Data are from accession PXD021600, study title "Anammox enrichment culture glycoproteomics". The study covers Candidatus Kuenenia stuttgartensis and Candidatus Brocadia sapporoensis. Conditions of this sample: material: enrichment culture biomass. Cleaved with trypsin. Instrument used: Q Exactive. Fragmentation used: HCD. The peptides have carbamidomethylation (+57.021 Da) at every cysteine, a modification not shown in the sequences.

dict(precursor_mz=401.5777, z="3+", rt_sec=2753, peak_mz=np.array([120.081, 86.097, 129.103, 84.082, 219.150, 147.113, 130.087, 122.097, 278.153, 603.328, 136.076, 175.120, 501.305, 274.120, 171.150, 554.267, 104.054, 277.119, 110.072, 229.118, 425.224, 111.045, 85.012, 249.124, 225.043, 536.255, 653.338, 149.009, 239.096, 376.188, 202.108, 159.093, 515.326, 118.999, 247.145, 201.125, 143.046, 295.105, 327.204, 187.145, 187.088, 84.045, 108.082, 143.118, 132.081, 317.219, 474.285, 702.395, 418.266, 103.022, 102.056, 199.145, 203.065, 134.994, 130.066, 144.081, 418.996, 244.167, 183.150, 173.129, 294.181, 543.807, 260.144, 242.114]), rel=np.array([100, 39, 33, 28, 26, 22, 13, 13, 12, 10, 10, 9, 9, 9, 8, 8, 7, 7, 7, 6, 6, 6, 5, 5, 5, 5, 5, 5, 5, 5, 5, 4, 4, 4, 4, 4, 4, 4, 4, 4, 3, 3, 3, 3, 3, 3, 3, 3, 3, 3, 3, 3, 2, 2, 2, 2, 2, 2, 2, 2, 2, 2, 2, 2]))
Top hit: KFPLTTPTGLK
Chance of being right: 0.99
Also possible: -
Calculated monoisotopic mass: 1201.7071 Da
Intensity explained: 47%
Bonds covered: 5 of 10
Precursor neutral mass: 1201.711 Da
Stretches of unproven order: K1-T5, G9-L10
Fragment matches: y1 (147.113); y3 (317.219); y4 (418.266); y5 (515.326); b5^2 (294.181); y1-H2O (129.103); y1-NH3 (130.087); y4-NH3^2 (201.125); imm(K-NH3) (84.082); imm(L/I) (86.097); imm(F) (120.081)